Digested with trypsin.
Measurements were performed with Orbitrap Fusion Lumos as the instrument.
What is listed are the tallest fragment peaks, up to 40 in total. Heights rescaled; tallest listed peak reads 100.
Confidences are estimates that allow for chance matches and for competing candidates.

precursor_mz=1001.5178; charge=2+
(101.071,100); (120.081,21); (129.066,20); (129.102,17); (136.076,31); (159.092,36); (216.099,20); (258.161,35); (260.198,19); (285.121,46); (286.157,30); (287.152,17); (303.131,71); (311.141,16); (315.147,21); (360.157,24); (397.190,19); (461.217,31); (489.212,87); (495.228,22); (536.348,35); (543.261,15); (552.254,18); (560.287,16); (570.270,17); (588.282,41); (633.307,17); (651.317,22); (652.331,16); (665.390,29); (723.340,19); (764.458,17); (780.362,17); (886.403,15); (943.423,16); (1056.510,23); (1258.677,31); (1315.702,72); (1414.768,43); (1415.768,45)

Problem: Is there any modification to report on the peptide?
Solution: No modification to report.

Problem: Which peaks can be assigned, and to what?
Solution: 260.198 y2; 536.348 y4; 665.390 y5; 764.458 y6; 1258.677 y10; 1315.702 y11; 1414.768 y12; 303.131 b3; 489.212 b4; 588.282 b5; 129.102 y1-H2O; 285.121 b3-H2O; 570.270 b5-H2O; 461.217 a4; 560.287 a5; 216.099 SQ internal; 258.161 WV-CO internal; 286.157 WV internal; 287.152 QW-CO internal; 311.141 YF internal; 315.147 QW internal; 495.228 PSYF internal; 723.340 PSYFVE internal; 101.071 Imm-Q; 120.081 Imm-F; 136.076 Imm-Y; 159.092 Imm-W; 1415.768 y12 M+1

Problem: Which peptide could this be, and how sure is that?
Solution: {"SSQWVVGPSYFVEYLIK": "99%"}